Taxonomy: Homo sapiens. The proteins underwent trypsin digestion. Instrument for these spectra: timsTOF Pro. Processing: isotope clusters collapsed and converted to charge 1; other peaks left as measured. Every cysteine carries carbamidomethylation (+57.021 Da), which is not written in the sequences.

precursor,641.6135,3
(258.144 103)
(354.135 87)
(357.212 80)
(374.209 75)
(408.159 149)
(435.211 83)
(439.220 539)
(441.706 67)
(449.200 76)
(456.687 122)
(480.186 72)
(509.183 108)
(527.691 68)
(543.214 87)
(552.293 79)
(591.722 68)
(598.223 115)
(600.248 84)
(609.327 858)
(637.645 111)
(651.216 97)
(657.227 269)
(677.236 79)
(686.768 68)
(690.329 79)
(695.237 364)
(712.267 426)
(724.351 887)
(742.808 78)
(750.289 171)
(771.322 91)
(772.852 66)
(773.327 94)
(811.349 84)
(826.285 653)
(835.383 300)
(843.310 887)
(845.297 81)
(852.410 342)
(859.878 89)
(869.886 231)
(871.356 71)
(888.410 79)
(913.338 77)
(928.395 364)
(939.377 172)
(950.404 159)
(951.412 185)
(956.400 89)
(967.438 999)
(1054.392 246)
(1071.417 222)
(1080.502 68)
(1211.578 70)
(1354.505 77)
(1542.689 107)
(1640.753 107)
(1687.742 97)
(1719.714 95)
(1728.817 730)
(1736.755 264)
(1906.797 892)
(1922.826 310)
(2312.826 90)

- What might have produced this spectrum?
  WN(+0.98)GHTDMIDQDGLYEK (fairly confident, 95%)

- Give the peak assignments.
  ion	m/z
y2-H2O	258.144
y3	439.220
DGLY internal	449.200
b9-NH3^2+	527.691
y4	552.293
b10-NH3^2+	591.722
b10^2+	600.248
y5	609.327
b6-NH3	695.237
b6	712.267
y6	724.351
b13^2+	742.808
y14^2+	811.349
b7-NH3	826.285
y7-NH3	835.383
b7	843.310
y7	852.410
y15-H2O^2+	859.878
a8	928.395
b8-NH3	939.377
y8-NH3	950.404
y8-NH3 M+1	951.412
b8	956.400
y8	967.438
b9-NH3	1054.392
b9	1071.417
y9	1080.502
y10	1211.578
b12-NH3	1354.505
y15-NH3	1719.714
y15	1736.755
parent	1922.826

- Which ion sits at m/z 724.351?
  Assignment for m/z 724.351: y6, i.e. the last 6 residues (DGLYEK), charge 1+.

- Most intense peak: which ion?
  Ion y8 is the peak at m/z 967.438: the last 8 residues (DQDGLYEK), charge 1+.

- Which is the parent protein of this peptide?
  Prenylcysteine oxidase 1 (PCYOX1, Q9UHG3), residues 485 to 500.

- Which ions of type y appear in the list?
  y3, y4, y5, y6, y7, y8, y9, y10, y14 and y15.